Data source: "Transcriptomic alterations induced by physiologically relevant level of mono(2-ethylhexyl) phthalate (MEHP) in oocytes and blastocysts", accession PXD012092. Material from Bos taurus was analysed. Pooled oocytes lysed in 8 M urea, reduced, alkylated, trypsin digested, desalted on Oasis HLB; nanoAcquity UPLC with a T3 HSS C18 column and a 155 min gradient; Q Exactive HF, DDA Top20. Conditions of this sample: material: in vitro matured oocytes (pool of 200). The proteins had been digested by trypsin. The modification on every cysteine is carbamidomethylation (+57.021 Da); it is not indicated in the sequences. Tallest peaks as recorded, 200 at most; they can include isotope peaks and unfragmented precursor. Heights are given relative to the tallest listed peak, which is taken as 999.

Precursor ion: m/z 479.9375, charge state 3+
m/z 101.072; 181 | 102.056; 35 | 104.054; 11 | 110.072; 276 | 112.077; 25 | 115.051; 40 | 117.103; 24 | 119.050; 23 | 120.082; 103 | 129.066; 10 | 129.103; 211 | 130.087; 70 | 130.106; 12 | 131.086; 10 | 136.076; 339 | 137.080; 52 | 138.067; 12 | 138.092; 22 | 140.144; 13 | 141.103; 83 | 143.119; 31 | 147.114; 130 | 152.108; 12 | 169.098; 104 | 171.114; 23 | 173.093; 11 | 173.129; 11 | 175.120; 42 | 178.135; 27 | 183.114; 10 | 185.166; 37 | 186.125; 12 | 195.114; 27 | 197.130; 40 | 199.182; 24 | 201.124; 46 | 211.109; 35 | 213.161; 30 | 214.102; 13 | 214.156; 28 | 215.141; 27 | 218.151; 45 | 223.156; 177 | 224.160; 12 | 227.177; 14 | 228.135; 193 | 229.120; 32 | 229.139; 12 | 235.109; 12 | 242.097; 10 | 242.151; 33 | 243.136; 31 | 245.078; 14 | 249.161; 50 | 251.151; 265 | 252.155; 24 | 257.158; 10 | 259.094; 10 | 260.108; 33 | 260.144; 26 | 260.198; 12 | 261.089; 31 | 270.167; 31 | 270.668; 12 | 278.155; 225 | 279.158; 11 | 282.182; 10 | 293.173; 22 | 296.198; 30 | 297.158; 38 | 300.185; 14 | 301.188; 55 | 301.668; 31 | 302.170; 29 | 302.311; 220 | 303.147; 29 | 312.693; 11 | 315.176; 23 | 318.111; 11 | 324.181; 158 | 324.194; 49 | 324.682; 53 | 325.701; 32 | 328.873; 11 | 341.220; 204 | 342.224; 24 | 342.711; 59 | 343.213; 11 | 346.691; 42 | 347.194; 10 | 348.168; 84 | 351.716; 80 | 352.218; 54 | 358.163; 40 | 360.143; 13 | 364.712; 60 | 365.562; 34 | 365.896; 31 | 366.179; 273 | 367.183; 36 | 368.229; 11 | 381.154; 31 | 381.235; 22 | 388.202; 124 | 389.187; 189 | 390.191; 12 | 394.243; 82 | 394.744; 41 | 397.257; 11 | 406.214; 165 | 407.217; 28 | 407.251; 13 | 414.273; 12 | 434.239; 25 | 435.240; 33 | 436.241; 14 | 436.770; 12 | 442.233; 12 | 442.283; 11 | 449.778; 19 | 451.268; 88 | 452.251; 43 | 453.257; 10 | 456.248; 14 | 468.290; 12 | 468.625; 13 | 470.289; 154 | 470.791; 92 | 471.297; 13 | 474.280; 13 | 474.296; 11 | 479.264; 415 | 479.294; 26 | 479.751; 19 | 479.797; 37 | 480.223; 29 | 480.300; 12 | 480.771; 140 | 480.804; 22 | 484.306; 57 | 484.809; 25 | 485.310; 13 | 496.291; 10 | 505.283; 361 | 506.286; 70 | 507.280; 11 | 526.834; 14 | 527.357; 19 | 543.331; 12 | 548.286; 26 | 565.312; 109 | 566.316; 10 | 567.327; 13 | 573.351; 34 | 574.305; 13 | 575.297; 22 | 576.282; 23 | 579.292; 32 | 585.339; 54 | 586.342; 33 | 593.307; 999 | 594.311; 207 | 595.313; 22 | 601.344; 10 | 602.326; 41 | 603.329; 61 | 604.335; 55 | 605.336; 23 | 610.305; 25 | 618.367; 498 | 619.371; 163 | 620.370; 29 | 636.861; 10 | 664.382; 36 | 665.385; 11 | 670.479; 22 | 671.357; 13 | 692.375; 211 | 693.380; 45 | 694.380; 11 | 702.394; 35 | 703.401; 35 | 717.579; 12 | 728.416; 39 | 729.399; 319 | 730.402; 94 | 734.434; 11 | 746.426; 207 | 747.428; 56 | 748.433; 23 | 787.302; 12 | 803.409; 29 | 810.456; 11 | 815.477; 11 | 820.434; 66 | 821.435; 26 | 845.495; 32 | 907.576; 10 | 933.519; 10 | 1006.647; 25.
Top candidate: HIDLNVQLVQMK [confident, 99%]
Elemental formula: C63H108N18O18S | Calculated mass: 1436.7810 Da | Precursor mass error: +6.7 ppm | Bonds covered: 9 of 11 | Protein's organism: Bos taurus | Order not shown by the fragments: H1-I2, L4-N5
Ions assigned: 147.114 (y1), 278.155 (y2), 406.214 (y3), 505.283 (y4), 618.367 (y5), 746.426 (y6), 845.495 (y7), 251.151 (b2), 366.179 (b3), 593.307 (b5), 297.158 (b5^2), 692.375 (b6), 346.691 (b6^2), 820.434 (b7), 933.519 (b8), 129.103 (y1-H2O), 130.087 (y1-NH3), 260.144 (y2-H2O), 388.202 (y3-H2O), 389.187 (y3-NH3), 601.344 (y5-NH3), 729.399 (y6-NH3), 348.168 (b3-H2O), 575.297 (b5-H2O), 576.282 (b5-NH3), 803.409 (b7-NH3), 223.156 (a2), 565.312 (a5), 664.382 (a6), 185.166 (internal-LV-CO), 201.124 (internal-ID-CO), 213.161 (internal-LV), 214.156 (internal-QL-CO), 228.135 (internal-LN), 229.120 (internal-ID), 242.151 (internal-QL), 260.108 (internal-QM), 341.220 (internal-VQL), 442.233 (internal-DLNV), 456.248 (internal-IDLN), 101.072 (Imm-Q), 104.054 (Imm-M), 110.072 (Imm-H), 130.106 (y1-H2O isotope), 224.160 (a2 isotope), 229.139 (internal-LN isotope), 252.155 (b2 isotope), 279.158 (y2 isotope), 342.224 (internal-VQL isotope), 347.194 (b6^2 isotope), 367.183 (b3 isotope), 390.191 (y3-NH3 isotope), 407.217 (y3 isotope), 506.286 (y4 isotope), 566.316 (a5 isotope), 594.311 (b5 isotope), 595.313 (b5 2nd isotope), 619.371 (y5 isotope), 620.370 (y5 2nd isotope), 665.385 (a6 isotope), 693.380 (b6 isotope), 694.380 (b6 2nd isotope), 730.402 (y6-NH3 isotope), 747.428 (y6 isotope), 748.433 (y6 2nd isotope), 821.435 (b7 isotope)